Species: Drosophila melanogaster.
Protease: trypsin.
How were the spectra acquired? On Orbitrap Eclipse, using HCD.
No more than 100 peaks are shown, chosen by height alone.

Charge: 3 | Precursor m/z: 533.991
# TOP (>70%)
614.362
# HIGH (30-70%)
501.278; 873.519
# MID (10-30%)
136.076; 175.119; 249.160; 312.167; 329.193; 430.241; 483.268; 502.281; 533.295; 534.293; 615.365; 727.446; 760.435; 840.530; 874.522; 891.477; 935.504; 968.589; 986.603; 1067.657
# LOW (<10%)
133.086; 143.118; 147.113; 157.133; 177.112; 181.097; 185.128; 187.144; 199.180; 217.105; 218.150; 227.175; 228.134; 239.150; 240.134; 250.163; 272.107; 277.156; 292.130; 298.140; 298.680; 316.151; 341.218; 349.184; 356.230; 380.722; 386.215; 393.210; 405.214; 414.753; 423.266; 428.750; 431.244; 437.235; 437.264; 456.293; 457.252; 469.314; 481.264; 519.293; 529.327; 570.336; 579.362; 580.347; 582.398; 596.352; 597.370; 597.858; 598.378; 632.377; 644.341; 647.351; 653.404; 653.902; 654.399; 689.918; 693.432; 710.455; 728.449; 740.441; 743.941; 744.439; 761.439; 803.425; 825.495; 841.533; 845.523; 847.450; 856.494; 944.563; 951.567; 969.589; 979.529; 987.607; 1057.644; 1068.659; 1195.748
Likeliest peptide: IYQKVQLIIATPGR
Certainty: confident, 99%
Runners-up: none close
Modified residues: none | Formula: C74H126N20O19 | Bond coverage: 12 of 13 | Protein's organism: Drosophila melanogaster | Precursor neutral mass: 1598.951 Da
Interpreted peaks: 136.076 -> Imm-Y; 157.133 -> int. IA-CO; 175.119 -> y1; 185.128 -> int. IA; 199.180 -> int. LI-CO; 227.175 -> int. LI; 228.134 -> int. VQ; 249.160 -> a2; 250.163 -> a2+i; 277.156 -> b2; 292.130 -> int. YQ; 298.680 -> y6-H2O^2; 312.167 -> y3-NH3; 329.193 -> y3; 341.218 -> int. VQL; 356.230 -> int. QKV; 380.722 -> b6^2; 405.214 -> b3; 428.750 -> b7-NH3^2; 430.241 -> y4; 431.244 -> y4+i; 437.264 -> b7^2; 469.314 -> int. KVQL; 483.268 -> y5-H2O; 501.278 -> y5; 502.281 -> y5+i; 519.293 -> int. YQKV; 596.352 -> y6-H2O; 598.378 -> y11^2; 614.362 -> y6; 615.365 -> y6+i; 632.377 -> b5; 653.404 -> y12-H2O^2; 653.902 -> y12-H2O^2+i; 654.399 -> y12-H2O^2+2i; 727.446 -> y7; 728.449 -> y7+i; 743.941 -> y13^2; 744.439 -> y13^2+i; 760.435 -> b6; 761.439 -> b6+i; 840.530 -> y8; 841.533 -> y8+i; 845.523 -> a7; 856.494 -> b7-NH3; 873.519 -> b7; 874.522 -> b7+i; 951.567 -> y9-NH3; 968.589 -> y9; 969.589 -> y9+i; 986.603 -> b8; 987.607 -> b8+i; 1067.657 -> y10; 1068.659 -> y10+i; 1195.748 -> y11